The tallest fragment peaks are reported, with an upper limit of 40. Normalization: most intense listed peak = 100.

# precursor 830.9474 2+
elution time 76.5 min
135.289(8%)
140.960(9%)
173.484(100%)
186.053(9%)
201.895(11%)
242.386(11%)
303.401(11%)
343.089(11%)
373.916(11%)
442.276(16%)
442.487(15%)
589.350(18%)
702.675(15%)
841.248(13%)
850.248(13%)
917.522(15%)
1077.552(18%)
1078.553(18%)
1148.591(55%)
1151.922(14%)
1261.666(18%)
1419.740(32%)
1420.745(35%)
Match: IQSAIAC[Carbamidomethyl]TNIFPLGR - 99%
Modifications: carbamidomethylation on C7
Molecular formula: C73H121N21O21S
Monoisotopic mass: 1659.8767 Da
Backbone bonds with an ion: 7 of 14
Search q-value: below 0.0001
Protein: Bromodomain adjacent to zinc finger domain protein 1A (BAZ1A, Q9NRL2)
Species: Homo sapiens
Assignments: 442.276 y4, 589.350 y5, 917.522 y8, 1077.552 y9, 1078.553 y9 isotope, 1148.591 y10, 1261.666 y11, 1419.740 y13, 1420.745 y13 isotope

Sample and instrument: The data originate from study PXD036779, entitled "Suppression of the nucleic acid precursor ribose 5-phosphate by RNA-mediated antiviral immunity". Sampled organism(s): Homo sapiens. The study asks how the antiviral kinase PKR changes host glucose metabolism, and proposes that it phosphorylates and inhibits ribose 5-phosphate isomerase A (RPIA). In this proteomics part, split-Venus-tagged RPIA was co-expressed in PKR-suppressed HEK293 cells with either wild-type PKR or kinase-dead PKR (K296R). Complexes were captured by GFP-Trap to map phosphorylated residues. Conditions of this sample: strain: HEK293 (PKR suppressed); material: cells; time: 48 h after transfection; extract: GFP-Trap pull-down, tryptic digest. Peptides were generated by digestion with trypsin. Instrument: Orbitrap Fusion.